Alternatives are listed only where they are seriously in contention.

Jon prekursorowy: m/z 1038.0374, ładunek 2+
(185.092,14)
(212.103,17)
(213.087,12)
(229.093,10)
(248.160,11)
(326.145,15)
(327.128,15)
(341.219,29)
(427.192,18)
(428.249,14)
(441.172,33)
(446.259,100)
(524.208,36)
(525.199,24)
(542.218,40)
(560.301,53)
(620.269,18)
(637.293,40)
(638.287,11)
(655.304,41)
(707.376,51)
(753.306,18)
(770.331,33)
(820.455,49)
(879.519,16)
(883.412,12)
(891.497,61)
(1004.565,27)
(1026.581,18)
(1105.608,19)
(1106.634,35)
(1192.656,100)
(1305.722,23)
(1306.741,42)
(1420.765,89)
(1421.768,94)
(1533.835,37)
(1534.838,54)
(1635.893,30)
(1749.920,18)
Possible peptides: {"DPNNTIDISTLALFNPTTK": "confident, 99%"}
Formula: C91H147N23O32 | Theoretical neutral mass: 2074.0582 Da | Error: +1.0 ppm | Explained intensity: 84% | Bond coverage: 15 of 18 | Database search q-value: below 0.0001 | Residues whose order the peaks leave open: D1-P2, P16-T17, T18-K19
Peak assignments:
(185.092,14) a2
(212.103,17) internal-PN
(213.087,12) b2
(229.093,10) internal-NN
(248.160,11) y2
(326.145,15) internal-PNN
(327.128,15) b3
(341.219,29) unassigned
(427.192,18) internal-PNNT
(428.249,14) y4-H2O
(441.172,33) b4
(446.259,100) y4
(524.208,36) b5-H2O
(525.199,24) b5-NH3
(542.218,40) b5
(560.301,53) y5
(620.269,18) unassigned
(637.293,40) b6-H2O
(638.287,11) unassigned
(655.304,41) b6
(707.376,51) y6
(753.306,18) b7-NH3
(770.331,33) b7
(820.455,49) y7
(879.519,16) unassigned
(883.412,12) b8
(891.497,61) y8
(1004.565,27) y9
(1026.581,18) unassigned
(1105.608,19) y10
(1106.634,35) unassigned
(1192.656,100) y11
(1305.722,23) y12
(1306.741,42) unassigned
(1420.765,89) y13
(1421.768,94) y13 M+1
(1533.835,37) y14
(1534.838,54) y14 M+1
(1635.893,30) unassigned
(1749.920,18) unassigned

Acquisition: The sample analysed here came from Sordaria macrospora. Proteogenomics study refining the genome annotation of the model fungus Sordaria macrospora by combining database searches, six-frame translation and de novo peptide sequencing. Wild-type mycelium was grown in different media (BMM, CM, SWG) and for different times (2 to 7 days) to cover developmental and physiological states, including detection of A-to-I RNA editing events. Sample conditions: strain: R19027 (wild type); genotype: wild type; genome: PRJNA391581; material: mycelium; time: 7 days; medium: BMM liquid medium; method: trypsin digestion, pH 8. Proteins were cut into peptides with trypsin.